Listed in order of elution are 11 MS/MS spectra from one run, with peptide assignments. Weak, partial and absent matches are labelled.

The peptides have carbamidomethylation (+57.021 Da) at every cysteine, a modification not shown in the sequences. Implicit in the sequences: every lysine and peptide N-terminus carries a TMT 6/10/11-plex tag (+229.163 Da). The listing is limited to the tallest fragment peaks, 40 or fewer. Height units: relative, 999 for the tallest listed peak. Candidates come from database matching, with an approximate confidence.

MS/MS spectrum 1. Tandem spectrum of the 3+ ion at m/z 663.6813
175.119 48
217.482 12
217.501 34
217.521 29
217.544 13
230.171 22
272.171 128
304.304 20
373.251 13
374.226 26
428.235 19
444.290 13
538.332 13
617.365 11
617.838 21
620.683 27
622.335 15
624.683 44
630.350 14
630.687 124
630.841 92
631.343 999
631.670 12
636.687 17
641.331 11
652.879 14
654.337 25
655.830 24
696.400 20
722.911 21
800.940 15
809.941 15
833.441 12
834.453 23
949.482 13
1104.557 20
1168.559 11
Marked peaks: no assignments
Candidate sequences: not identified
Neutral mass: 1988.022 Da

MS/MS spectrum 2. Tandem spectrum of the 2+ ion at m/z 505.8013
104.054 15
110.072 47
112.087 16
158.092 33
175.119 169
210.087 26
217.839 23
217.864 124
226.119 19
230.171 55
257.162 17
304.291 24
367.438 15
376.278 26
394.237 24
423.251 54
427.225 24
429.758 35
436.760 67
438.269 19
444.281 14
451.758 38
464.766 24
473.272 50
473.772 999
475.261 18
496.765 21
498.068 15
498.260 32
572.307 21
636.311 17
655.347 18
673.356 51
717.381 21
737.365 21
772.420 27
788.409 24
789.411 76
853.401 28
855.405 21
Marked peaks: no assignments
Candidate sequences: unassigned
Neutral mass: 1009.588 Da

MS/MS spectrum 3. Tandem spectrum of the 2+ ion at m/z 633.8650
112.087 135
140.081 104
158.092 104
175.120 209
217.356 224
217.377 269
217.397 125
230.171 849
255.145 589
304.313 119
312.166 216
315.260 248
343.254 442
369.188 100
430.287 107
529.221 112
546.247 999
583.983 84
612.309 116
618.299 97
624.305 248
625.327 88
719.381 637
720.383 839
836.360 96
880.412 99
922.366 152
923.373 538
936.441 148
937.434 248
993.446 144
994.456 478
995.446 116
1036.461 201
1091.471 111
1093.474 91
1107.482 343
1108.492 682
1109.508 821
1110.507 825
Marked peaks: no assignments
Candidate sequences: no peptide assigned
Neutral mass: 1265.715 Da

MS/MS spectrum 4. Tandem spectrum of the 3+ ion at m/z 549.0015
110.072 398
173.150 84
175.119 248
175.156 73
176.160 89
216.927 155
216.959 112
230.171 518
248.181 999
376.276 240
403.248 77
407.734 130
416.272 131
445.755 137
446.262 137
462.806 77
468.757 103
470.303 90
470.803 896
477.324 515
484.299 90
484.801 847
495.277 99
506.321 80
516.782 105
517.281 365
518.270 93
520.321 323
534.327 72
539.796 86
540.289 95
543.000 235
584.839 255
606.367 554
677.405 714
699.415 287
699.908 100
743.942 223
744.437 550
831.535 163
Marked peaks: no assignments
Candidate sequences: unidentified
Neutral mass: 1643.983 Da

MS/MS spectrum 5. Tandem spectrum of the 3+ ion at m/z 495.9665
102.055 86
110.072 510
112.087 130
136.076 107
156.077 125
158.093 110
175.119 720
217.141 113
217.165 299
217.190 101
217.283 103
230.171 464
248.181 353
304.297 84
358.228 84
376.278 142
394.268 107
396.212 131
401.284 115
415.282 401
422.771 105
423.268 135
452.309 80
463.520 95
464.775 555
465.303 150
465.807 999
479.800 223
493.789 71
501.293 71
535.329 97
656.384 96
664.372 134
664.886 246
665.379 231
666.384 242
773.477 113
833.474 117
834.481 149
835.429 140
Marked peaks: 102.06 immonium E | 112.09 immonium R-NH3 | 158.09 y1-NH3 | 175.12 y1 | 230.17 tag ion | 358.23 b1 | 422.77 b3++ | 535.33 b5++ | 656.38 b7++
Candidate sequences:
  QEKPQLER - 50%
Neutral mass: 1484.878 Da

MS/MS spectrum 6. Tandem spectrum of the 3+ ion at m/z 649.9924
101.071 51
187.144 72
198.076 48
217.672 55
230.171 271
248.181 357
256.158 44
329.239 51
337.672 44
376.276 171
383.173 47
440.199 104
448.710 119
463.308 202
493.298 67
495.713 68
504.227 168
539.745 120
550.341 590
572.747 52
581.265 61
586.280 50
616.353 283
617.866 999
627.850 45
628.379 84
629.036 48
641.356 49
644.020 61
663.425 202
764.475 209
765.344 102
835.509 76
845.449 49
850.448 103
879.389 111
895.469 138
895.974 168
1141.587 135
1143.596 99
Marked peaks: no assignments
Candidate sequences: unknown
Neutral mass: 1946.955 Da

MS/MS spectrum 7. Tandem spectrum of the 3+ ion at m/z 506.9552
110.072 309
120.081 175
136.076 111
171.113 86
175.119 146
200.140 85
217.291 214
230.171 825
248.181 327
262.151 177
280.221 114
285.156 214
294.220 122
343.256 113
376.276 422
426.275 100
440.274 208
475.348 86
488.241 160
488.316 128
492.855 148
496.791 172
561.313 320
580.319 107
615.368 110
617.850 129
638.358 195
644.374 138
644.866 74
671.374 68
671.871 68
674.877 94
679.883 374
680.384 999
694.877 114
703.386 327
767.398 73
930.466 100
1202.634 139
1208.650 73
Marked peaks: no assignments
Candidate sequences: none found
Neutral mass: 1517.844 Da

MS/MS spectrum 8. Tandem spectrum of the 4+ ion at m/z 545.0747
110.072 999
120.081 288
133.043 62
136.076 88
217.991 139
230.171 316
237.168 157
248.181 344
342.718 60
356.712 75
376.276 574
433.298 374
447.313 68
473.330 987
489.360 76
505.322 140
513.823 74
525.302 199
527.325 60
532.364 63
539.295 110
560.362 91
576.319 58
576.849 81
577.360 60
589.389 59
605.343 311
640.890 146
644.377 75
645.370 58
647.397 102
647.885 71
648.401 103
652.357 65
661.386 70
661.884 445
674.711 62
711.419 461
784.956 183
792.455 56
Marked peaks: no assignments
Candidate sequences: unassigned
Neutral mass: 2176.270 Da

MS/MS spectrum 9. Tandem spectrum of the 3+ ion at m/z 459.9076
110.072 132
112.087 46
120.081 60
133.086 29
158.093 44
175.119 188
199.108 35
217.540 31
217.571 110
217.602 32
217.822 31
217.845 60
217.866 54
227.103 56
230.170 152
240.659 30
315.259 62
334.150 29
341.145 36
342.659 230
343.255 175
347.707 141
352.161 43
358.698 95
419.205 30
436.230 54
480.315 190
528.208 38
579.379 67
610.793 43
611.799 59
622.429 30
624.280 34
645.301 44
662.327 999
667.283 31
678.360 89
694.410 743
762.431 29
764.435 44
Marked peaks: no assignments
Candidate sequences: not identified
Neutral mass: 1376.701 Da

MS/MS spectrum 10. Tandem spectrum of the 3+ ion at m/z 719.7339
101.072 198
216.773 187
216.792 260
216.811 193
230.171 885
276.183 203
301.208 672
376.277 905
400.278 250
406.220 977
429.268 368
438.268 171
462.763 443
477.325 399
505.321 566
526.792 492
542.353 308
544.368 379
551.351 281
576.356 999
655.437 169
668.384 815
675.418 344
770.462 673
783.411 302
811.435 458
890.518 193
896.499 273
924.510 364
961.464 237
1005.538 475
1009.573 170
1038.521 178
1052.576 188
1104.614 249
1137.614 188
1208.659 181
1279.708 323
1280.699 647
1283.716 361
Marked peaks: no assignments
Candidate sequences: none found
Neutral mass: 2156.180 Da
Seems to contain ions of: AQLLDYEK, charge 2, m/z 719.42; its peaks: 376.28 y1 | 429.27 b2 | 505.32 y2 | 542.35 b3 | 655.44 b4 | 668.38 y3 | 770.46 b5 | 783.41 y4 | 896.50 y5 | 1009.57 y6

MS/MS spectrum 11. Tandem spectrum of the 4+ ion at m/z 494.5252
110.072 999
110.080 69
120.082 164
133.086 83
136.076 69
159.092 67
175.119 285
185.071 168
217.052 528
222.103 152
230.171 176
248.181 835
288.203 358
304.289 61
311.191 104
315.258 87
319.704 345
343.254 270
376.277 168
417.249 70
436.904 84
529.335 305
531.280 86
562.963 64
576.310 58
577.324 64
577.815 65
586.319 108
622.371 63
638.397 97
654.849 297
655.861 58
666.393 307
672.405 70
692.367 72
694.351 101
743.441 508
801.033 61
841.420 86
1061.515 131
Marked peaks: no assignments
Candidate sequences: no peptide assigned
Neutral mass: 1974.072 Da

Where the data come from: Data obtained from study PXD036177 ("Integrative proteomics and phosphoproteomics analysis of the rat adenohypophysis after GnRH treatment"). The sample originates from Rattus norvegicus. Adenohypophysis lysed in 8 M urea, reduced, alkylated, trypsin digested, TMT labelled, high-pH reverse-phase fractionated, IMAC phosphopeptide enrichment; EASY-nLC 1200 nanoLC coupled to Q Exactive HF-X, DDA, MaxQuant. Sample conditions: material: adenohypophysis; multiplexed conditions: negative control and GnRH (gonadorelin) treated. The proteins had been digested by trypsin. Which fragmentation method? HCD.